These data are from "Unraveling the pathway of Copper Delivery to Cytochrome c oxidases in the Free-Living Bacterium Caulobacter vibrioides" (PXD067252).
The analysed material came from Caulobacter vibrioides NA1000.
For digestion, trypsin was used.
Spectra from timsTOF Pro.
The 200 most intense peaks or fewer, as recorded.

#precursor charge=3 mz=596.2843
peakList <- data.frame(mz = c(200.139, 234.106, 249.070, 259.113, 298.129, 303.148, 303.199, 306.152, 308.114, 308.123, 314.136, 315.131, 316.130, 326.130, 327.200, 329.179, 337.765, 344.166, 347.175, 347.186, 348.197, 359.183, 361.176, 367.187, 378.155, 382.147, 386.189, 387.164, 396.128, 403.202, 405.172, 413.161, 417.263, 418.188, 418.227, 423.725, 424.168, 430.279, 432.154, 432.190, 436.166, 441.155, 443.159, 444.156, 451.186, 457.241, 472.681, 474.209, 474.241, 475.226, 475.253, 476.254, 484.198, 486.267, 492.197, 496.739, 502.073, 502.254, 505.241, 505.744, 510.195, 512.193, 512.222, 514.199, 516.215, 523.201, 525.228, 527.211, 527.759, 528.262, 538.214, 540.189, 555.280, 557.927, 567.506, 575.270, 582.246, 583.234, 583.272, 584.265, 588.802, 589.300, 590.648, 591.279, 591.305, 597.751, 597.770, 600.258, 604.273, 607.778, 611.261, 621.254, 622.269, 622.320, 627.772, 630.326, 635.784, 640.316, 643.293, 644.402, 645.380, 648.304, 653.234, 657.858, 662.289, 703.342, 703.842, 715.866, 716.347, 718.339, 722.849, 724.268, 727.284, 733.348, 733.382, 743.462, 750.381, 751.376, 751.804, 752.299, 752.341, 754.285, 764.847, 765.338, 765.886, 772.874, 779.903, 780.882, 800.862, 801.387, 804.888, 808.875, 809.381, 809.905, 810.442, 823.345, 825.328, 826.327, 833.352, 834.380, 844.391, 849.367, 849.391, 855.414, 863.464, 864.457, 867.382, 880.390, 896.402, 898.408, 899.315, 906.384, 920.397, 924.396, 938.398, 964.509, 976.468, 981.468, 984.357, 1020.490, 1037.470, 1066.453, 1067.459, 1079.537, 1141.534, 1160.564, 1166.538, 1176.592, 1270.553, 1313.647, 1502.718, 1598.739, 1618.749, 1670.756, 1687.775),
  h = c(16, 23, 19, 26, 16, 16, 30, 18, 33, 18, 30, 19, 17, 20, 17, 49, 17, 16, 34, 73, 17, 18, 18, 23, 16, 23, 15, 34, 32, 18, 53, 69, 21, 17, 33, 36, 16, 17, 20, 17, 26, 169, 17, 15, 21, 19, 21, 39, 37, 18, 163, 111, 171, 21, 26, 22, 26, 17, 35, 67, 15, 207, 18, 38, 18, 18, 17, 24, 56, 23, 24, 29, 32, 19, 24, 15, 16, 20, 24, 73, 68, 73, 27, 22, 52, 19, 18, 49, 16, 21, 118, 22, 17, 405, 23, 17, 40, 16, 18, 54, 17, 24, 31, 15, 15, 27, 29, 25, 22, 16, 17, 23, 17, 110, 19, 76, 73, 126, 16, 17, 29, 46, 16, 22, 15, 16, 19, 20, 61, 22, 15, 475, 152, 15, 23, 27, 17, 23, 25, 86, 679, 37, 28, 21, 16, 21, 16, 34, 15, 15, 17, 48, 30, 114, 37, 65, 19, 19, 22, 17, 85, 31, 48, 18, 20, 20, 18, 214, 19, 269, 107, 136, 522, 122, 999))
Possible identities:
1) VADGMHPDTLQFGAEAK - 99%
Modified residues: none | Molecular formula: C77H119N21O26S | Monoisotopic mass: 1785.8356 Da | Intensity explained: 53% | Bond coverage: 13 of 16 | From protein: TonB-dependent receptor SucA (CCNA_01194, A0A0H3C7C3) | Precursor neutral mass: 1785.831 Da | Residues the ladder does not order: D3-G4, E15-K17
Fragment matches: y2-H2O 200.139, y6-NH3 2+ 303.148, int(PDT) 314.136, int(GMH) 326.130, y3-H2O 329.179, y3 347.186, y7-NH3 2+ 367.187, y4 418.227, y8-NH3 2+ 423.725, int(DGMH) 441.155, y5-H2O 457.241, b5 474.209, y9-NH3 2+ 474.241, y5 475.253, int(PDTLQ) 555.280, b11 2+ 583.272, y11 2+ 588.802, y11 2+ iso1 589.300, b6 611.261, y6 622.320, y13 2+ 722.849, y7-NH3 733.348, y7 750.381, y15 2+ 808.875, y15 2+ iso1 809.381, b8 823.345, y16 2+ 844.391, y8 863.464, b9-H2O 906.384, b9 924.396, y9 964.509, b10 1037.470, y10 1079.537, y11 1176.592, y12 1313.647, y15-H2O 1598.739, y16-NH3 1670.756, y16 1687.775